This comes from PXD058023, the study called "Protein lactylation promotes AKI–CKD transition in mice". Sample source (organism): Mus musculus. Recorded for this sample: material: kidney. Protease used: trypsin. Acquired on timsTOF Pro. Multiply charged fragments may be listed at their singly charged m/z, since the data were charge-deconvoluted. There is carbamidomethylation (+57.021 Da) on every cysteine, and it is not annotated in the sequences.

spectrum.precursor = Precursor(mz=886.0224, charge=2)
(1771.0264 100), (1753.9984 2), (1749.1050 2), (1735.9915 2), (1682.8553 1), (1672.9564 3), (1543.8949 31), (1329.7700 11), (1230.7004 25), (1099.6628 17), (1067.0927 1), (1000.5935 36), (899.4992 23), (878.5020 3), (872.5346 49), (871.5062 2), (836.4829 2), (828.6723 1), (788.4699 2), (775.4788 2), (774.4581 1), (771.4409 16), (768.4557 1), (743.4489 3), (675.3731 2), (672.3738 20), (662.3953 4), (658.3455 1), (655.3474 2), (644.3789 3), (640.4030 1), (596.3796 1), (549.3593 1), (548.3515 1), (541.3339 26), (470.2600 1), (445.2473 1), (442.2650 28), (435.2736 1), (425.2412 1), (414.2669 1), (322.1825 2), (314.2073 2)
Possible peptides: {"VQK(hib)VMVQPINLIFR": "90%"}
Calculated mass: 1770.0226 Da
Error: +4.3 ppm
Matched intensity: 93%
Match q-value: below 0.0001
Species: Mus musculus
Neutral mass: 1770.030 Da
Order taken from the database: I12-R14
Peaks accounted for:
(1771.0264 100) [parent], (1753.9984 2) [unknown], (1749.1050 2) [unknown], (1735.9915 2) [unknown], (1682.8553 1) [unknown], (1672.9564 3) [unknown], (1543.8949 31) [y12], (1329.7700 11) [y11], (1230.7004 25) [y10], (1099.6628 17) [y9], (1067.0927 1) [unknown], (1000.5935 36) [y8], (899.4992 23) [b7], (878.5020 3) [unknown], (872.5346 49) [y7], (871.5062 2) [a7], (836.4829 2) [y13++], (828.6723 1) [unknown], (788.4699 2) [unknown], (775.4788 2) [y6], (774.4581 1) [unknown], (771.4409 16) [b6], (768.4557 1) [unknown], (743.4489 3) [a6], (675.3731 2) [unknown], (672.3738 20) [b5], (662.3953 4) [y5], (658.3455 1) [unknown], (655.3474 2) [b5-NH3], (644.3789 3) [a5], (640.4030 1) [unknown], (596.3796 1) [unknown], (549.3593 1) [unknown], (548.3515 1) [y4], (541.3339 26) [b4], (470.2600 1) [unknown], (445.2473 1) [internal K(hib)VM], (442.2650 28) [b3], (435.2736 1) [y3], (425.2412 1) [b3-NH3], (414.2669 1) [a3], (322.1825 2) [unknown], (314.2073 2) [internal K(hib)V]